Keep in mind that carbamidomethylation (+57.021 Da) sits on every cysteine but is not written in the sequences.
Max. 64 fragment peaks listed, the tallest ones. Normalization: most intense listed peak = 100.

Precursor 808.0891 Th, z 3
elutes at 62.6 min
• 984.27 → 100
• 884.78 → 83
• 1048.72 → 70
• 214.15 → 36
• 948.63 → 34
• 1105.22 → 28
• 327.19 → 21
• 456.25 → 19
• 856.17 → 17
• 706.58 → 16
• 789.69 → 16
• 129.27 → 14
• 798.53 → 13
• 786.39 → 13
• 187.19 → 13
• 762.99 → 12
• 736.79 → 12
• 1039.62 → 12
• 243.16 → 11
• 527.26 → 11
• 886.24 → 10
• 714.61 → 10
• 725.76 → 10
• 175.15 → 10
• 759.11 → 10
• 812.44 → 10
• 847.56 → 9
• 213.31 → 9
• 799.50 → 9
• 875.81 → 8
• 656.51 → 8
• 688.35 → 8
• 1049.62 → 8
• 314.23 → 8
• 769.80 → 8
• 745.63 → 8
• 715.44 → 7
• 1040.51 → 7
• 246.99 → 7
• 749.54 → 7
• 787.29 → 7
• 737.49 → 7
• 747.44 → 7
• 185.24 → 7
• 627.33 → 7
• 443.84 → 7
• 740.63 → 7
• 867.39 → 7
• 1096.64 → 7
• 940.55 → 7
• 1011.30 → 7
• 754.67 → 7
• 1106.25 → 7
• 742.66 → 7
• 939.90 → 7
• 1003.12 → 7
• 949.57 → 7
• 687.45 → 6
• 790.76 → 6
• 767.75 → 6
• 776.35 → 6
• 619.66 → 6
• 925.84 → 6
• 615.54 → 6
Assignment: [Carbamyl]-AVLEAQGSVLTNKYAEGYPGRR (strong, 85%)
Mods: carbamylation on the N-terminus; Calculated mass: 2421.2401 Da; Precursor error: +2.2 ppm; Intensity explained: 59%; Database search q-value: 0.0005; Taxon: Methylorubrum extorquens; Neutral mass: 2421.245 Da; Order not fixed by the main ion series: A1-V2, T11-Y18, P19-R21
Ion assignments:
• 984.27 → 100 = y18²⁺
• 884.78 → 83 = y16²⁺
• 1048.72 → 70 = y19²⁺
• 214.15 → 36 = b2
• 948.63 → 34 = y17²⁺
• 1105.22 → 28 = y20²⁺
• 327.19 → 21 = b3
• 456.25 → 19 = b4
• 856.17 → 17 = y15²⁺
• 706.58 → 16 = y12²⁺
• 789.69 → 16 = ?
• 129.27 → 14 = ?
• 798.53 → 13 = ?
• 786.39 → 13 = b15-NH3²⁺ or b15-H2O²⁺
• 187.19 → 13 = ?
• 762.99 → 12 = y13²⁺
• 736.79 → 12 = ?
• 1039.62 → 12 = y19-H2O²⁺
• 243.16 → 11 = y4²⁺
• 527.26 → 11 = b5
• 886.24 → 10 = ?
• 714.61 → 10 = ?
• 725.76 → 10 = ?
• 175.15 → 10 = y1
• 759.11 → 10 = ?
• 812.44 → 10 = y14²⁺
• 847.56 → 9 = ?
• 213.31 → 9 = ?
• 799.50 → 9 = ?
• 875.81 → 8 = ?
• 656.51 → 8 = ?
• 688.35 → 8 = y6-NH3
• 1049.62 → 8 = ?
• 314.23 → 8 = y2-NH3
• 769.80 → 8 = ?
• 745.63 → 8 = ?
• 715.44 → 7 = ?
• 1040.51 → 7 = ?
• 246.99 → 7 = ?
• 749.54 → 7 = ?
• 787.29 → 7 = ?
• 737.49 → 7 = ?
• 747.44 → 7 = ?
• 185.24 → 7 = ?
• 627.33 → 7 = ?
• 443.84 → 7 = ?
• 740.63 → 7 = ?
• 867.39 → 7 = ?
• 1096.64 → 7 = ?
• 940.55 → 7 = ?
• 1011.30 → 7 = ?
• 754.67 → 7 = ?
• 1106.25 → 7 = ?
• 742.66 → 7 = ?
• 939.90 → 7 = ?
• 1003.12 → 7 = ?
• 949.57 → 7 = ?
• 687.45 → 6 = y6-H2O
• 790.76 → 6 = ?
• 767.75 → 6 = ?
• 776.35 → 6 = ?
• 619.66 → 6 = ?
• 925.84 → 6 = ?
• 615.54 → 6 = ?

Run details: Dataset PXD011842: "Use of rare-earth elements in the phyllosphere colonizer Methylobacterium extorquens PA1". Taxon: Methylorubrum extorquens PA1. Sample conditions: strain: PA1; material: bacterial cells. The digest was prepared with trypsin. These are HCD spectra acquired on Orbitrap Fusion. Low-resolution MS/MS; allow 0.5 m/z on fragment masses.